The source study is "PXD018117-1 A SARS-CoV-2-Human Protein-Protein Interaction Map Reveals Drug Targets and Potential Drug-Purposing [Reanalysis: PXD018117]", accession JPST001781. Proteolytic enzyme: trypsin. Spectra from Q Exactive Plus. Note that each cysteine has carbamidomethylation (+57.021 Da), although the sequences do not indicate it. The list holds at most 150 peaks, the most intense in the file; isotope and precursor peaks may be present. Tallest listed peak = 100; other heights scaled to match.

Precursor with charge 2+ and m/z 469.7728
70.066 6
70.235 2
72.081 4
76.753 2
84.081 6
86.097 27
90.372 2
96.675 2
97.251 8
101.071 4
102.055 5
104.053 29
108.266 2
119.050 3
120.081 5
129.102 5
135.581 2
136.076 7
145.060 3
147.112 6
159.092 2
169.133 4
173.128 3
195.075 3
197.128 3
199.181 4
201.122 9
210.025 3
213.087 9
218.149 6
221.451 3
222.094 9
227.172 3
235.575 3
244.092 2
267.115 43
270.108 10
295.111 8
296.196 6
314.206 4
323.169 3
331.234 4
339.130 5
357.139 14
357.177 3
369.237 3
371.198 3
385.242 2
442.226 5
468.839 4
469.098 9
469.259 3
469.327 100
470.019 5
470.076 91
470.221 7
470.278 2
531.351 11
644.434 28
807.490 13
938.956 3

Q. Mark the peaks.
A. {"84.081": "imm K-NH3", "86.097": "imm L/I", "104.053": "imm M", "129.102": "y1-H2O+", "136.076": "imm Y", "147.112": "y1+", "201.122": "y2-NH3+", "218.149": "y2+", "267.115": "a2+", "295.111": "b2+", "314.206": "y3-NH3+", "331.234": "y3+", "385.242": "int. SLIA", "531.351": "y5+", "644.434": "y6+", "807.490": "y7+"}

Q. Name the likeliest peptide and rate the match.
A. MYLSLIAK
Assignment confidence: confident

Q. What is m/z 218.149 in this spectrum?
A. The ion y2+ gives the peak at m/z 218.149; it corresponds to the last 2 residues (AK), charge 1+.